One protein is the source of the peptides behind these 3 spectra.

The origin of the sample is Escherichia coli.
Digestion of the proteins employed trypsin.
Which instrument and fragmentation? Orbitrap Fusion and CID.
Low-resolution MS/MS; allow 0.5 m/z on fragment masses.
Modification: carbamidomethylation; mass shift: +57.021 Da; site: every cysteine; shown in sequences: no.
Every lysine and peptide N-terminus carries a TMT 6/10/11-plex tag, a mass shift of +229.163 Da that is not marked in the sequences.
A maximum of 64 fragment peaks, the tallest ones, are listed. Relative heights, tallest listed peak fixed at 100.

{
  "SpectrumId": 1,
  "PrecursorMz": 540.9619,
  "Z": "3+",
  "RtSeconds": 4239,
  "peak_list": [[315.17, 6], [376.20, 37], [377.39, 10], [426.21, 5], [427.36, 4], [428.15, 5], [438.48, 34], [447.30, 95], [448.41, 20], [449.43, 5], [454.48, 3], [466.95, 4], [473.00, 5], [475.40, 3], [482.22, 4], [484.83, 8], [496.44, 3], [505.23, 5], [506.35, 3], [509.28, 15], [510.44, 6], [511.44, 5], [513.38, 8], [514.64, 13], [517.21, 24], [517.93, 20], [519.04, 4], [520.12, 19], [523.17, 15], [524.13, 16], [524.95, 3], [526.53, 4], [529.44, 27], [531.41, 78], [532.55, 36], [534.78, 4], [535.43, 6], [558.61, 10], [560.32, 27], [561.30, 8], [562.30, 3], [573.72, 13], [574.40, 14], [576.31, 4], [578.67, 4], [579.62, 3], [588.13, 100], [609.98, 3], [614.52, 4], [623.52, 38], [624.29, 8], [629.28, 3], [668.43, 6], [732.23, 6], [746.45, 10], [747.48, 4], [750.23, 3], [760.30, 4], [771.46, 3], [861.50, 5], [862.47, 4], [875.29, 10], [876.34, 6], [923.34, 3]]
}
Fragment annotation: 376.20 y1 +K, 447.30 y2 +A, 560.32 y3 +L, 746.45 y4 +W, 861.50 y5 +D, 482.22 b2 +DH, 629.28 b3 +F, 760.30 b4 +M, 875.29 b5 +D, 438.48 b5 2+, 531.41 b6 2+ +W, 588.13 b7 2+ +L, 623.52 b8 2+ +A, 377.39 y1 isotope, 448.41 y2 isotope, 561.30 y3 isotope, 747.48 y4 isotope, 876.34 b5 isotope
Suggested sequence: DHFMDWLAK (99%)

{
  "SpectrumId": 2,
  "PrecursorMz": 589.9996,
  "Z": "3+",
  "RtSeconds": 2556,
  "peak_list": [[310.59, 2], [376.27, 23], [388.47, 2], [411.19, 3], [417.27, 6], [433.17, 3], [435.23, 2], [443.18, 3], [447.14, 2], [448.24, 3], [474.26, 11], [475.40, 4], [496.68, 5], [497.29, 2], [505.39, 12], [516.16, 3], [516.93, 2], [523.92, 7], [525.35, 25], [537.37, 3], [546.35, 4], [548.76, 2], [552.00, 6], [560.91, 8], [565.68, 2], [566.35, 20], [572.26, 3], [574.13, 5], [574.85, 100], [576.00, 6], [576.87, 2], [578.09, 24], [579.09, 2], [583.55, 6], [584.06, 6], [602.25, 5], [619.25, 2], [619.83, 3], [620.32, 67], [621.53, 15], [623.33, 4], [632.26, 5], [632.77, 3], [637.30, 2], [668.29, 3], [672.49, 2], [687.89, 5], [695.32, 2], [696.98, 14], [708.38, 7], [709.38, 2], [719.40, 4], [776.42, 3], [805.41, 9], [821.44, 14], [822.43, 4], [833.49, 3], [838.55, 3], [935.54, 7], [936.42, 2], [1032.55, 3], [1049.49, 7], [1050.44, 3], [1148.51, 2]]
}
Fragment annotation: 376.27 y1 +K, 505.39 y2 +E, 620.32 y3 +D, 719.40 y4 +V, 776.42 y5 +G, 833.49 y6 +G, 417.27 y6 2+, 566.35 y9 2+ +AIN, 637.30 b3 +MLY, 708.38 b4 +A, 821.44 b5 +I, 935.54 b6 +N, 1049.49 b8 +GG, 525.35 b8 2+, 574.85 b9 2+ +V, 696.98 b11 2+ +DE, 1032.55 b8-NH3, 623.33 b10-H2O 2+, 474.26 b2 or y7 2+, 709.38 b4 isotope, 822.43 b5 isotope, 936.42 b6 isotope, 1050.44 b8 isotope
Suggested sequence: MLYAINGGVDEK (99%)

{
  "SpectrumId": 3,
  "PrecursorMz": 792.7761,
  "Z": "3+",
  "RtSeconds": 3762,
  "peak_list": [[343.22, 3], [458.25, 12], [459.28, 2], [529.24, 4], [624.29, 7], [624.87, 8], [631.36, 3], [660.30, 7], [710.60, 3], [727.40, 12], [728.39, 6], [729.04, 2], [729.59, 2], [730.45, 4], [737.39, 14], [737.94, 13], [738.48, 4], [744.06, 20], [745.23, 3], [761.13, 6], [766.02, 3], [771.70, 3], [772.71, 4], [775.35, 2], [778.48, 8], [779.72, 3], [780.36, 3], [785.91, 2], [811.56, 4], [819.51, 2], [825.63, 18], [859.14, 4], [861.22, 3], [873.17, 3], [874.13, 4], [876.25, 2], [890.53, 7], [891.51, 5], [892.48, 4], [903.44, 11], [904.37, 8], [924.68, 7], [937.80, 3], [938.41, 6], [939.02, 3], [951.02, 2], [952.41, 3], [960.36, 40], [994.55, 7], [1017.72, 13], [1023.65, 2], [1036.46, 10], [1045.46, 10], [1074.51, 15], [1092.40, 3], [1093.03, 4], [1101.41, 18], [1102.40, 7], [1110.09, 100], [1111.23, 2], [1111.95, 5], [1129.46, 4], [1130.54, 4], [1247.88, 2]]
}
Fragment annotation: 727.40 y6, 890.53 y7 +Y, 1247.88 y8 +K, 624.87 y8 2+, 737.39 y10 2+ +PE, 859.14 y12 2+ +EN, 960.36 y14 2+ +AM, 1017.72 y15 2+ +D, 343.22 b1 +L, 458.25 b2 +D, 529.24 b3 +A, 660.30 b4 +M, 903.44 b6 +EN, 1129.46 b8 +PE, 744.06 b9 2+ +K, 825.63 b10 2+ +Y, 874.13 b11 2+ +P, 994.55 b13 2+ +QL, 1045.46 b14 2+ +T, 1101.41 b15 2+ +I, 1036.46 b14-H2O 2+ or b14-NH3 2+, 459.28 b2 isotope, 904.37 b6 isotope
Suggested sequence: LDAMENPEKYPQLTIR (99%)

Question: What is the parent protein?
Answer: Formate acetyltransferase 1 (pflB, P09373).

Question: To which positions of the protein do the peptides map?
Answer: MLYAINGGVDEK (443-454), DHFMDWLAK (481-489), LDAMENPEKYPQLTIR (717-732).

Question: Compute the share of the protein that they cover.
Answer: Of the 760 residues in the protein, the peptides cover 37, or 5%.